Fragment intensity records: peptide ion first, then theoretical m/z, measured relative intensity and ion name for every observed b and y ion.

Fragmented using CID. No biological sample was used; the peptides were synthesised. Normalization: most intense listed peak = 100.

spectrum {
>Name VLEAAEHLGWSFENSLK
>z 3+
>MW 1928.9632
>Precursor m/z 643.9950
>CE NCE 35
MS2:
213.160; 83 <b2> / 231.140; 1 <y4²⁺>
260.197; 3 <y2> / 342.202; 30 <b3>
347.229; 2 <y3> / 369.195; 34 <y6²⁺>
375.693; 3 <b7²⁺> / 413.239; 50 <b4>
460.745; 15 <b9²⁺> / 461.272; 29 <y4>
484.277; 12 <b5> / 505.751; 50 <y8²⁺>
553.785; 46 <b10²⁺> / 590.314; 75 <y5>
597.301; 79 <b11²⁺> / 613.319; 14 <b6>
670.835; 19 <b12²⁺> / 735.357; 22 <b13²⁺>
737.383; 94 <y6> / 750.378; 25 <b7>
792.378; 10 <b14²⁺> / 824.415; 100 <y7>
835.894; 13 <b15²⁺> / 863.462; 10 <b8>
892.436; 17 <b16²⁺> / 920.484; 45 <b9>
1010.494; 21 <y8> / 1067.516; 21 <y9>
1106.563; 24 <b10> / 1180.600; 4 <y10>
1193.595; 10 <b11> / 1317.659; 1 <y11>
1340.663; 1 <b12> / 1469.706; 1 <b13>
}

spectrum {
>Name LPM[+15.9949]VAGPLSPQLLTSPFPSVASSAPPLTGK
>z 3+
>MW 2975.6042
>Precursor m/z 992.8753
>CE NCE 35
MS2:
305.182; 3 <y3> / 342.208; 2 <y7²⁺>
358.180; 1 <b3> / 418.266; 1 <y4>
429.240; 2 <y9²⁺> / 457.248; 2 <b4>
514.293; 1 <y11²⁺> / 515.319; 5 <y5>
528.285; 6 <b5> / 557.809; 1 <y12²⁺>
585.307; 6 <b6> / 606.335; 13 <y13²⁺>
612.372; 100 <y6> / 682.359; 5 <b7>
683.409; 13 <y7> / 728.396; 18 <y15²⁺>
770.441; 8 <y8> / 771.912; 11 <y16²⁺>
795.443; 15 <b8> / 822.436; 10 <y17²⁺>
857.473; 16 <y9> / 882.475; 19 <b9>
928.510; 27 <y10> / 935.520; 5 <y19²⁺>
979.528; 9 <b10> / 999.549; 1 <y20²⁺>
1027.578; 4 <y11> / 1091.591; 4 <y22²⁺>
1107.587; 9 <b11> / 1114.610; 3 <y12>
1148.133; 5 <y23²⁺> / 1196.660; 5 <y24²⁺>
1211.663; 17 <y13> / 1220.671; 11 <b12>
1260.689; 5 <y26²⁺> / 1333.755; 15 <b13>
1358.731; 17 <y14> / 1432.267; 2 <y29²⁺>
1434.802; 12 <b14> / 1455.784; 15 <y15>
1521.834; 15 <b15> / 1542.816; 2 <y16>
1618.887; 1 <b16> / 1643.864; 3 <y17>
1756.948; 1 <y18> / 1765.956; 7 <b17>
1870.032; 1 <y19>
}

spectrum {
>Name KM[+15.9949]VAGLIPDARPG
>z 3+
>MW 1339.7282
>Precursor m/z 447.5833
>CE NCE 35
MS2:
165.100; 1 <y3²⁺> / 173.092; 1 <y2>
188.107; 1 <b3²⁺> / 252.136; 1 <b5²⁺>
258.132; 1 <y5²⁺> / 276.138; 1 <b2>
306.659; 100 <y6²⁺> / 308.678; 1 <b6²⁺>
329.193; 1 <y3> / 363.201; 2 <y7²⁺>
365.220; 26 <b7²⁺> / 375.206; 1 <b3>
400.230; 1 <y4> / 413.746; 1 <b8²⁺>
419.743; 1 <y8²⁺> / 446.243; 1 <b4>
448.253; 1 <y9²⁺> / 471.260; 1 <b9²⁺>
503.265; 1 <b5> / 506.778; 1 <b10²⁺>
515.257; 2 <y5> / 533.306; 1 <y11²⁺>
584.829; 1 <b11²⁺> / 606.824; 1 <y12²⁺>
612.310; 30 <y6> / 616.349; 14 <b6>
633.355; 1 <b12²⁺> / 725.394; 1 <y7>
729.433; 34 <b7> / 838.478; 1 <y8>
}

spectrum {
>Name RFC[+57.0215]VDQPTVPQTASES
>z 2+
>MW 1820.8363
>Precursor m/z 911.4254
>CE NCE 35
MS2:
304.177; 1 <b2> / 322.124; 1 <y3>
393.162; 1 <y4> / 464.207; 1 <b3>
494.209; 1 <y5> / 552.269; 1 <b9²⁺>
563.276; 1 <b4> / 622.268; 1 <y6>
664.824; 1 <b11²⁺> / 678.303; 4 <b5>
715.348; 1 <b12²⁺> / 719.321; 84 <y7>
750.867; 5 <b13²⁺> / 794.383; 2 <b14²⁺>
806.361; 16 <b6> / 818.389; 3 <y8>
858.904; 6 <b15²⁺> / 903.414; 1 <b7>
919.437; 1 <y9> / 1004.462; 3 <b8>
1016.490; 14 <y10> / 1103.530; 100 <b9>
1144.548; 3 <y11> / 1200.583; 1 <b10>
1259.575; 1 <y12> / 1328.642; 2 <b11>
1358.643; 1 <y13> / 1429.689; 1 <b12>
1500.726; 1 <b13> / 1518.674; 1 <y14>
1587.758; 1 <b14>
}

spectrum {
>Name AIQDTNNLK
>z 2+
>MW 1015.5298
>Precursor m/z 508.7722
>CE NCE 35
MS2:
147.113; 2 <y1> / 185.128; 15 <b2>
244.645; 1 <y4²⁺> / 260.197; 5 <y2>
295.169; 1 <y5²⁺> / 313.187; 14 <b3>
374.240; 4 <y3> / 416.712; 100 <y7²⁺>
428.214; 6 <b4> / 473.254; 8 <y8²⁺>
488.283; 11 <y4> / 529.262; 4 <b5>
589.330; 9 <y5> / 643.305; 3 <b6>
704.357; 35 <y6> / 757.348; 4 <b7>
832.416; 46 <y7> / 870.432; 11 <b8>
}

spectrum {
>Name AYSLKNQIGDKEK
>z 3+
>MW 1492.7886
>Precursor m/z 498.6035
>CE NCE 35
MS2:
147.113; 1 <y1> / 202.629; 1 <y3²⁺>
235.108; 10 <b2> / 260.142; 1 <y4²⁺>
276.155; 1 <y2> / 282.163; 1 <b5²⁺>
288.653; 2 <y5²⁺> / 322.140; 2 <b3>
339.184; 2 <b6²⁺> / 345.195; 1 <y6²⁺>
403.214; 5 <b7²⁺> / 404.250; 5 <y3>
409.224; 1 <y7²⁺> / 435.224; 1 <b4>
459.756; 3 <b8²⁺> / 466.246; 2 <y8²⁺>
519.277; 2 <y4> / 530.293; 6 <y9²⁺>
545.780; 1 <b10²⁺> / 563.319; 1 <b5>
576.299; 33 <y5> / 586.835; 12 <y10²⁺>
609.828; 1 <b11²⁺> / 630.351; 100 <y11²⁺>
674.349; 8 <b12²⁺> / 677.362; 1 <b6>
689.383; 3 <y6> / 711.883; 10 <y12²⁺>
805.420; 11 <b7> / 817.441; 1 <y7>
918.504; 1 <b8> / 931.484; 1 <y8>
975.526; 1 <b9> / 1059.579; 1 <y9>
1090.553; 1 <b10>
}

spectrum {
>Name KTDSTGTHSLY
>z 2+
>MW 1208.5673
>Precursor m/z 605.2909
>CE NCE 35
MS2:
182.081; 2 <y1> / 230.150; 2 <b2>
267.132; 1 <b5²⁺> / 295.165; 8 <y2>
295.643; 8 <b6²⁺> / 339.166; 1 <y6²⁺>
345.177; 9 <b3> / 346.167; 1 <b7²⁺>
382.197; 3 <y3> / 389.690; 1 <y7²⁺>
414.696; 22 <b8²⁺> / 432.209; 2 <b4>
433.206; 1 <y8²⁺> / 458.212; 65 <b9²⁺>
490.720; 1 <y9²⁺> / 514.754; 100 <b10²⁺>
519.256; 10 <y4> / 533.257; 4 <b5>
541.243; 1 <y10²⁺> / 590.278; 2 <b6>
620.304; 2 <y5> / 677.325; 6 <y6>
691.326; 10 <b7> / 778.373; 5 <y7>
828.385; 27 <b8> / 865.405; 12 <y8>
915.417; 17 <b9> / 980.432; 10 <y9>
1028.501; 3 <b10> / 1081.480; 24 <y10>
}

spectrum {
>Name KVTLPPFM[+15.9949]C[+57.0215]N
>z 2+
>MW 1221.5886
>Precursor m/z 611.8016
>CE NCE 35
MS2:
228.171; 2 <b2> / 270.181; 1 <b5²⁺>
293.091; 3 <y2> / 329.218; 3 <b3>
392.242; 1 <b7²⁺> / 440.127; 6 <y3>
442.302; 58 <b4> / 539.355; 5 <b5>
545.775; 11 <b9²⁺> / 587.195; 2 <y4>
636.408; 1 <b6> / 684.248; 4 <y5>
781.301; 100 <y6> / 783.476; 7 <b7>
894.385; 8 <y7> / 930.512; 4 <b8>
995.432; 1 <y8> / 1090.542; 2 <b9>
1094.501; 1 <y9>
}

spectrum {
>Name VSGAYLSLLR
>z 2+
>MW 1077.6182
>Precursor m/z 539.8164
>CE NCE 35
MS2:
175.119; 8 <y1> / 187.108; 16 <b2>
244.129; 6 <b3> / 288.203; 19 <y2>
301.205; 1 <y5²⁺> / 315.166; 25 <b4>
382.737; 3 <y6²⁺> / 401.287; 21 <y3>
418.255; 1 <y7²⁺> / 446.766; 10 <y8²⁺>
478.230; 37 <b5> / 488.319; 83 <y4>
490.282; 14 <y9²⁺> / 591.314; 36 <b6>
601.403; 77 <y5> / 678.346; 5 <b7>
764.466; 100 <y6> / 791.430; 9 <b8>
835.504; 13 <y7> / 892.525; 95 <y8>
904.514; 13 <b9> / 979.557; 25 <y9>
}

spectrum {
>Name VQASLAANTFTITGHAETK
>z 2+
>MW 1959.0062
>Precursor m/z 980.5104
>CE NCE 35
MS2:
299.171; 5 <b3> / 377.203; 13 <y3>
386.203; 9 <b4> / 448.240; 21 <y4>
479.254; 4 <y9²⁺> / 499.287; 13 <b5>
570.325; 23 <b6> / 585.299; 23 <y5>
603.312; 6 <y11²⁺> / 641.362; 18 <b7>
642.321; 83 <y6> / 660.333; 6 <y12²⁺>
695.852; 10 <y13²⁺> / 731.370; 19 <y14²⁺>
743.368; 100 <y7> / 755.405; 20 <b8>
787.912; 13 <y15²⁺> / 792.412; 10 <b16²⁺>
856.452; 50 <y8> / 907.458; 30 <b18²⁺>
930.976; 27 <y18²⁺> / 957.500; 83 <y9>
1003.521; 4 <b10> / 1104.568; 52 <y10>
1205.616; 40 <y11> / 1217.652; 14 <b12>
1318.700; 12 <b13> / 1319.659; 76 <y12>
1375.722; 19 <b14> / 1390.696; 57 <y13>
1461.733; 52 <y14> / 1512.781; 10 <b15>
1574.817; 3 <y15> / 1583.818; 5 <b16>
1661.849; 1 <y16> / 1712.860; 5 <b17>
1732.886; 5 <y17>
}

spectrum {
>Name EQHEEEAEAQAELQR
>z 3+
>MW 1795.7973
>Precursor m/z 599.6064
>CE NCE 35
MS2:
175.119; 6 <y1> / 198.087; 1 <b3²⁺>
258.108; 1 <b2> / 273.156; 1 <y4²⁺>
303.178; 23 <y2> / 327.130; 3 <b5²⁺>
372.704; 13 <y6²⁺> / 395.167; 3 <b3>
408.222; 25 <y7²⁺> / 416.262; 40 <y3>
427.170; 6 <b7²⁺> / 472.743; 8 <y8²⁺>
491.691; 31 <b8²⁺> / 508.262; 5 <y9²⁺>
524.210; 3 <b4> / 527.210; 100 <b9²⁺>
545.304; 84 <y4> / 591.239; 93 <b10²⁺>
616.341; 96 <y5> / 626.757; 74 <b11²⁺>
637.305; 1 <y11²⁺> / 653.253; 4 <b5>
691.279; 63 <b12²⁺> / 701.826; 1 <y12²⁺>
744.400; 46 <y6> / 747.821; 55 <b13²⁺>
770.355; 4 <y13²⁺> / 782.295; 6 <b6>
811.850; 65 <b14²⁺> / 815.437; 14 <y7>
853.332; 12 <b7> / 944.480; 3 <y8>
982.375; 23 <b8> / 1015.517; 1 <y9>
1053.412; 13 <b9> / 1181.471; 2 <b10>
1252.508; 1 <b11>
}

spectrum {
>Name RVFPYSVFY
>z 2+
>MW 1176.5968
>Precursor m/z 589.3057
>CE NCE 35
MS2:
182.081; 8 <y1> / 250.653; 1 <b4²⁺>
256.177; 1 <b2> / 329.150; 58 <y2>
332.184; 1 <b5²⁺> / 375.700; 1 <b6²⁺>
403.245; 13 <b3> / 425.235; 18 <b7²⁺>
428.218; 3 <y3> / 498.769; 68 <b8²⁺>
515.250; 3 <y4> / 663.361; 4 <b5>
678.313; 1 <y5> / 750.393; 7 <b6>
775.366; 11 <y6> / 849.462; 100 <b7>
922.435; 1 <y7> / 996.530; 39 <b8>
}